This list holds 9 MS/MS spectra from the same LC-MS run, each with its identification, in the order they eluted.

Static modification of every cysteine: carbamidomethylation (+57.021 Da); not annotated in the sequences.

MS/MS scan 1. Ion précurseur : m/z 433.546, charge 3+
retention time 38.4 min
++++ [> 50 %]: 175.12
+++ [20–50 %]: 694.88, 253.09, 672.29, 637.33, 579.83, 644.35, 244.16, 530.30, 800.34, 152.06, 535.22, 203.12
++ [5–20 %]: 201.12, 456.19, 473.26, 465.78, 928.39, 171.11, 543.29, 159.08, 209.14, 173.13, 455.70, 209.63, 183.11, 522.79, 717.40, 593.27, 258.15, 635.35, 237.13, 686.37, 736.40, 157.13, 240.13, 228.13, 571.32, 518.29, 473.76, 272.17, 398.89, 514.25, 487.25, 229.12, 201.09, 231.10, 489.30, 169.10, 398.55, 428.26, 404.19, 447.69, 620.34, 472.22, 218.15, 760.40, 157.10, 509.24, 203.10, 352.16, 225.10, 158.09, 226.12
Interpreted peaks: 158.09 y1-NH3, 173.13 a2, 175.12 y1, 183.11 b2-H2O, 201.12 b2, 240.13 int. SAV-H2O, 244.16 a3, 258.15 int. SAV, 404.19 y3, 455.70 y7-H2O²⁺, 456.19 y7-NH3²⁺, 535.22 y4, 593.27 y10²⁺, 672.29 y5, 800.34 y6, 928.39 y7
Rank 1: LSAVQQHMNDR
Confidence: 99%
Other candidates: -

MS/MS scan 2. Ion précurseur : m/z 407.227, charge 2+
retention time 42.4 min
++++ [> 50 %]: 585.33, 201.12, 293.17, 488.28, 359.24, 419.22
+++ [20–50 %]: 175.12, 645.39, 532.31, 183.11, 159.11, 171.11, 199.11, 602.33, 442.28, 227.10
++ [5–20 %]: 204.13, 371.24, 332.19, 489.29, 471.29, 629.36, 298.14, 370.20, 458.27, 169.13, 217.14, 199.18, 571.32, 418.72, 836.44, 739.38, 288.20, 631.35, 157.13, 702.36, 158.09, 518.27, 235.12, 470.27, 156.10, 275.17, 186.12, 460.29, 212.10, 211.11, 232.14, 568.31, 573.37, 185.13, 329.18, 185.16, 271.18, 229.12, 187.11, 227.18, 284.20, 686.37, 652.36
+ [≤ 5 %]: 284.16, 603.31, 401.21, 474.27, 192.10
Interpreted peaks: 157.13 int. AI-CO, 158.09 y1-NH3, 175.12 y1, 185.13 int. AI, 199.11 int. PE-CO, 201.12 a2, 211.11 b2-H2O, 227.10 int. PE, 229.12 b2, 271.18 y2-NH3, 284.16 y5-H2O²⁺, 288.20 y2, 293.17 y5²⁺, 298.14 int. PEA, 359.24 y3, 470.27 y4-H2O, 488.28 y4, 568.31 y5-NH3, 585.33 y5
Rank 1: EVPEAIR
Confidence: 85%
Other candidates: -

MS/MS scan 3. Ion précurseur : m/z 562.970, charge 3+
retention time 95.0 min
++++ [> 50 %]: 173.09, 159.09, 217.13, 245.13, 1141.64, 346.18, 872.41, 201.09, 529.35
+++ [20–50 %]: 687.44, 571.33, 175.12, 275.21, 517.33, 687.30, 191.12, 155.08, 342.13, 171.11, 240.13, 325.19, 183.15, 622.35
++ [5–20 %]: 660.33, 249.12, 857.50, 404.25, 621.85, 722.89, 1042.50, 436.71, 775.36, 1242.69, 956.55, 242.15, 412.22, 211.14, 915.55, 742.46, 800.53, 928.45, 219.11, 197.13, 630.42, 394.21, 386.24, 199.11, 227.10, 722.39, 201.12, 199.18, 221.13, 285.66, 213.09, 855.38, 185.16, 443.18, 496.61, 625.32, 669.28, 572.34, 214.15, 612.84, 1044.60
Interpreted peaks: 173.09 a2, 201.09 b2, 275.21 y2, 342.13 int. PED, 346.18 int. PFT, 386.24 y3-H2O, 404.25 y3, 443.18 int. TPED, 517.33 y4, 571.33 y10²⁺, 612.84 y11-H2O²⁺, 621.85 y11²⁺, 622.35 y11²⁺ 13C, 625.32 int. PEDLGL, 630.42 y5, 687.30 int. PFTPED, 687.44 y6, 800.53 y7, 915.55 y8, 1044.60 y9, 1141.64 y10, 1242.69 y11
Rank 1: AEPFTPEDLGLIEKK
Confidence: 99%
Other candidates: -

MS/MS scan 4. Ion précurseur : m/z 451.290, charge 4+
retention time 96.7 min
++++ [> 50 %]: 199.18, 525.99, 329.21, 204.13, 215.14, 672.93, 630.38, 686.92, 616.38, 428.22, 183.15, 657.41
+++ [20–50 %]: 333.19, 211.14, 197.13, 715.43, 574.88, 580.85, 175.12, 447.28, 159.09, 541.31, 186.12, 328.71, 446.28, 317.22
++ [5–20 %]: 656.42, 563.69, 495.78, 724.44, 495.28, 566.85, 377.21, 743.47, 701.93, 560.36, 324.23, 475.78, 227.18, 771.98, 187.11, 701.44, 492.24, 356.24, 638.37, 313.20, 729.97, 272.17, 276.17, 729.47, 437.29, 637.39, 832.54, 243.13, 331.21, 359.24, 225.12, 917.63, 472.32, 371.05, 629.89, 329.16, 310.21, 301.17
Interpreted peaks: 186.12 y2-H2O, 187.11 y2-NH3, 199.18 a2, 204.13 y2, 227.18 b2, 310.21 int. PLV, 313.20 int. GVR, 317.22 y3, 428.22 int. GVRD, 525.99 y15³⁺, 563.69 y16³⁺, 574.88 y11²⁺, 637.39 b12²⁺, 701.44 y13-H2O²⁺, 701.93 y13-NH3²⁺, 743.47 b14²⁺
Rank 1: LIGVRDPLGVRPLVLGK
Confidence: 90%
Other candidates: -

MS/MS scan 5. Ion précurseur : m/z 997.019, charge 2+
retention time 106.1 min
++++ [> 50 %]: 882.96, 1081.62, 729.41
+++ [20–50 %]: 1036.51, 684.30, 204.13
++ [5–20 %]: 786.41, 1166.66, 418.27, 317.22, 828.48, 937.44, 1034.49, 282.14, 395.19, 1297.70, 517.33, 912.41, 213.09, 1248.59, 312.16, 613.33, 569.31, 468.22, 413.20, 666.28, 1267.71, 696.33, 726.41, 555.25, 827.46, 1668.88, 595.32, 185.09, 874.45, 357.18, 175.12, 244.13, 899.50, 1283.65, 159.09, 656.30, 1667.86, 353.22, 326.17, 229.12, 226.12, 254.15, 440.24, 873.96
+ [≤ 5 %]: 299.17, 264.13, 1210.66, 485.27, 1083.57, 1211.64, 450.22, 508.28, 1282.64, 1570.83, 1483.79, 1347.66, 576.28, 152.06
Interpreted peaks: 159.09 W immonium, 185.09 int. PS, 204.13 y2, 213.09 int. DP, 229.12 b2, 254.15 int. PGV, 264.13 int. PPS-H2O, 282.14 int. PPS, 312.16 int. VPD, 317.22 y3, 326.17 b3, 353.22 int. PGVV, 413.20 int. PDVT, 418.27 y4, 468.22 int. PPSW, 517.33 y5, 555.25 int. PPSWS, 684.30 int. PPSWSE, 696.33 b6, 729.41 y7, 828.48 y8, 873.96 y17-H2O²⁺, 874.45 y17-NH3²⁺, 882.96 y17²⁺, 912.41 b8, 1081.62 y11, 1210.66 y12, 1297.70 y13, 1483.79 y14, 1667.86 y16, 1668.88 y16 13C
Rank 1: IDPPSWSEPGVVPDVTLGK
Confidence: 99%
Other candidates: -
Further peaks fit a co-eluting peptide: AGIDKQITPGILPIENWK (2+, m/z 997.06): 357.18 b4, 485.27 b5, 613.33 b6, 726.41 b7, 786.41 y6, 827.46 b8, 899.50 y7, 1166.66 y10, 1267.71 y11

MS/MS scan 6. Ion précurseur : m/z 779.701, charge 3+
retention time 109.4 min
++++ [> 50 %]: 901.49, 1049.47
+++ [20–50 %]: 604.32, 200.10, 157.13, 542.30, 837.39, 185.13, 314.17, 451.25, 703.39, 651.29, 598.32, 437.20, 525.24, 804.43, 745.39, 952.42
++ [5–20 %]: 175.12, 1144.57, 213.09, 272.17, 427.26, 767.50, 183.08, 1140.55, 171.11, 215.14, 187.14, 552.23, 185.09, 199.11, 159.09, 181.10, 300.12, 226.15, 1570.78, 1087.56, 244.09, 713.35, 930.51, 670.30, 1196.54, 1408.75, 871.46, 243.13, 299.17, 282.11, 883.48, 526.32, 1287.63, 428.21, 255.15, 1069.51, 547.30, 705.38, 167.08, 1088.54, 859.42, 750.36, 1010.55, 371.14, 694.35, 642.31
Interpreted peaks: 175.12 y1, 183.08 b2-NH3, 200.10 b2, 282.11 int. PDS-H2O, 299.17 b3, 300.12 int. PDS, 428.21 b4, 437.20 y3, 525.24 y9²⁺, 552.23 y4, 598.32 int. PKSDVA, 651.29 y5, 750.36 y6, 837.39 y7, 952.42 y8, 1049.47 y9, 1069.51 b10, 1140.55 b11, 1196.54 y10, 1287.63 b12
Rank 1: AQVEDPKSDVAFPDSVVDMMR isolated at M+1
Confidence: 90%
Other candidates: -
Further peaks fit a co-eluting peptide: AIEIVKLPESLGGEPTVGFQPR (3+, m/z 779.76): 185.13 b2, 272.17 y2, 314.17 b3, 526.32 b5, 547.30 y4, 604.32 y5, 703.39 y6, 767.50 b7, 804.43 y7, 901.49 y8, 1087.56 y10, 1144.57 y11, 1570.78 y15

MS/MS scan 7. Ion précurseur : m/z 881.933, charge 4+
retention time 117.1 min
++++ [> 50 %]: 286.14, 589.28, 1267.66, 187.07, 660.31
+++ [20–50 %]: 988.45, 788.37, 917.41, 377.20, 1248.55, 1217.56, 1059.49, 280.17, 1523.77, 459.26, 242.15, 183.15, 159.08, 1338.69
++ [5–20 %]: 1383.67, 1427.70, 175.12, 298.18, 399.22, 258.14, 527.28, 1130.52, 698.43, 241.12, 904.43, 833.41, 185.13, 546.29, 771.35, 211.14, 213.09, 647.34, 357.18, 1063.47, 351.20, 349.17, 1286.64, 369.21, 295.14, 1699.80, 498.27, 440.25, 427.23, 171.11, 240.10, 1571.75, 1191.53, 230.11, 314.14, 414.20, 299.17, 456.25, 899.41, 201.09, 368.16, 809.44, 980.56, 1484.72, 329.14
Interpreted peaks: 159.08 a2, 171.11 int. AV, 175.12 y1, 183.15 int. PI-CO, 187.07 b2, 201.09 int. AE, 211.14 int. PI, 213.09 int. PD, 230.11 int. SAA, 242.15 int. LGA, 258.14 a3, 280.17 int. PIS-H2O, 286.14 b3, 295.14 y5²⁺, 298.18 int. PIS, 329.14 int. AEQ, 357.18 int. ASTP, 369.21 int. PISA, 377.20 y3, 399.22 b4, 440.25 int. PISAA, 527.28 b6, 589.28 y5, 660.31 y6, 771.35 y7-NH3, 788.37 y7, 899.41 y8-H2O, 917.41 y8, 988.45 y9, 1059.49 y10, 1130.52 y11, 1217.56 y12, 1427.70 y14
Rank 1: DAVLGASTPDTLIVGHSWGGYPISAAAEQAPDAMR
Confidence: 90%
Other candidates: -

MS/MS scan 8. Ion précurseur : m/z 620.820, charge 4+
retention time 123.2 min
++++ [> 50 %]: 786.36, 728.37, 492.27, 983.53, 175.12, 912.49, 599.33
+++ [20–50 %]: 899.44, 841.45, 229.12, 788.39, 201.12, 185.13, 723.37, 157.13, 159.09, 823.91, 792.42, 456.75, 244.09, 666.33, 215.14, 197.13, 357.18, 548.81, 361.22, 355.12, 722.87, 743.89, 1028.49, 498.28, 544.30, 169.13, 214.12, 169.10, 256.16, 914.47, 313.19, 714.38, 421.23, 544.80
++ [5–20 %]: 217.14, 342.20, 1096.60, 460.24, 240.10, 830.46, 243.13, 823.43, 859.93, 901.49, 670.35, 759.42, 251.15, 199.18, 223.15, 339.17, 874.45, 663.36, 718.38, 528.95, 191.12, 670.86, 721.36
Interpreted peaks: 157.13 int. LA-CO, 169.13 int. PV-CO, 175.12 y1, 185.13 int. LA, 197.13 int. PV, 201.12 int. DI-CO, 214.12 a3, 215.14 int. IE-CO, 229.12 int. DI, 243.13 int. IE, 244.09 int. QD, 256.16 int. LAA, 342.20 int. DLL, 357.18 int. QDL, 361.22 y3, 421.23 y7²⁺, 456.75 y8²⁺, 492.27 y9²⁺, 498.28 y4, 548.81 y10²⁺, 599.33 y5, 718.38 y13-NH3²⁺, 728.37 y6, 786.36 b8, 841.45 y7, 899.44 b9, 912.49 y8, 983.53 y9, 1028.49 b10, 1096.60 y10
Rank 1: SGPVKDSDIEQDLLAALETHSVR
Confidence: 99%
Other candidates: -

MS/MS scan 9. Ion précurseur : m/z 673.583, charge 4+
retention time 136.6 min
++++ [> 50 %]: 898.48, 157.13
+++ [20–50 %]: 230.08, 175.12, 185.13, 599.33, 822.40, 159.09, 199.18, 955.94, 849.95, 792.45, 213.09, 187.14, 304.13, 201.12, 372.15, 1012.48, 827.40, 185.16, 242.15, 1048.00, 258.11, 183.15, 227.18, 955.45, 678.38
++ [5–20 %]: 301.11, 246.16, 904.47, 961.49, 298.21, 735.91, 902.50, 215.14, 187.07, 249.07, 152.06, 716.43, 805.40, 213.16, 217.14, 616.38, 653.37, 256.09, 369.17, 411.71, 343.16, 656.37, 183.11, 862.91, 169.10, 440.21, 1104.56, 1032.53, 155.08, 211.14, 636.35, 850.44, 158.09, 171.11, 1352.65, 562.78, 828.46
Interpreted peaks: 159.09 W immonium, 230.08 b3, 301.11 b4, 304.13 y3, 372.15 b5, 411.71 y7²⁺, 822.40 y7, 955.45 y17²⁺, 955.94 y17²⁺ 13C, 1048.00 b21²⁺, 1352.65 y12
Rank 1: GGDAALLALGEAYHAATTWPQRHPGM
Confidence: 90%
Other candidates: -

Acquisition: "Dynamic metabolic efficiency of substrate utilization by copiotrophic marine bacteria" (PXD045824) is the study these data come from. Species in the dataset: Alteromonas macleodii and Ruegeria pomeroyi DSS-3. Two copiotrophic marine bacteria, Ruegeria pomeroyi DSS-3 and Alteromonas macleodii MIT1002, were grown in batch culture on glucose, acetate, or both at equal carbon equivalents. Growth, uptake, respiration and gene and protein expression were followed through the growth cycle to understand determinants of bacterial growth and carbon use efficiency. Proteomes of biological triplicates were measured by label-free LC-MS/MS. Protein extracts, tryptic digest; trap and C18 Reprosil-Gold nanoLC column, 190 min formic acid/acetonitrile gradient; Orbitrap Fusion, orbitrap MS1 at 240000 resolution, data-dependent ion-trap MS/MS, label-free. The digest was prepared with trypsin. Instrument of acquisition: Orbitrap Fusion.